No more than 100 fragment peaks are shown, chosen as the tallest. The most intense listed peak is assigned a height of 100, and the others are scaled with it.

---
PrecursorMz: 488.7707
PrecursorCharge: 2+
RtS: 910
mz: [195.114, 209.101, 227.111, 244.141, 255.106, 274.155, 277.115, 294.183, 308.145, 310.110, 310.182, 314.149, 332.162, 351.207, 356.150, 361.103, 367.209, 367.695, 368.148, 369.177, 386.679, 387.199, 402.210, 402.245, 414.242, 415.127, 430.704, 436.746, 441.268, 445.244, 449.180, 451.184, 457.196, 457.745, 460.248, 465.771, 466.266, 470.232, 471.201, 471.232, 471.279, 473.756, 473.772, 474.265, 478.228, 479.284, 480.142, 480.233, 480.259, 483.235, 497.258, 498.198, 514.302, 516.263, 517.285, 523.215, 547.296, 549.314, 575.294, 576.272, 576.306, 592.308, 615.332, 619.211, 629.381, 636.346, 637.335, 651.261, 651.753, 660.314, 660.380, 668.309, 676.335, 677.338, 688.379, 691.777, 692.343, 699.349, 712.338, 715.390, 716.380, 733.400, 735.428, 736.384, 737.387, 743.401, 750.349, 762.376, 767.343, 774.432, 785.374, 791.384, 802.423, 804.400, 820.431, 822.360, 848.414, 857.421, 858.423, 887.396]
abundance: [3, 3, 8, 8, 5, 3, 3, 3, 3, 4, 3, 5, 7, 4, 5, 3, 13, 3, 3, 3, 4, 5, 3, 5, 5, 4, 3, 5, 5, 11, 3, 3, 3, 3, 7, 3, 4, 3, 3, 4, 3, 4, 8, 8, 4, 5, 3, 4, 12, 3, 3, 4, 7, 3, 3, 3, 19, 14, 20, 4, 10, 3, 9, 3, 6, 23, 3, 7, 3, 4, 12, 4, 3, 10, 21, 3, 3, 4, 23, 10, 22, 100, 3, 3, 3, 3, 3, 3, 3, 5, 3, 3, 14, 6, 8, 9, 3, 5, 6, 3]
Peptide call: SRPSFINR
Confidence in the match: 99%
Mods: none; Error: +1.9 ppm; Intensity explained: 49%; Backbone bonds with an ion: 6 of 7; Taxon: Homo sapiens; Observed mass: 975.527 Da; Termini: one end was not made by the enzyme; Stretches of unproven order: S1-R2
Labelled peaks:
- 227.111: b(2)-NH3
- 244.141: b(2)
- 314.149: PSF-H2O internal
- 332.162: PSF internal
- 367.209: y(6)++
- 402.245: y(3)
- 436.746: y(7)-NH3++
- 445.244: PSFI internal
- 480.259: prec-NH3++
- 547.296: a(5)
- 549.314: y(4)
- 575.294: b(5)
- 636.346: y(5)
- 660.380: a(6)
- 688.379: b(6)
- 715.390: y(6)-H2O
- 716.380: y(6)-NH3
- 733.400: y(6)
- 802.423: b(7)

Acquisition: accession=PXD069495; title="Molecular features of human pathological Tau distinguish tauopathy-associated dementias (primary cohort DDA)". Source species: Homo sapiens. Conditions of this sample: material: cerebral cortex; clinical group: Alzheimer disease; extract: sarkosyl-insoluble fraction. The proteins underwent trypsin digestion. Run on timsTOF Pro.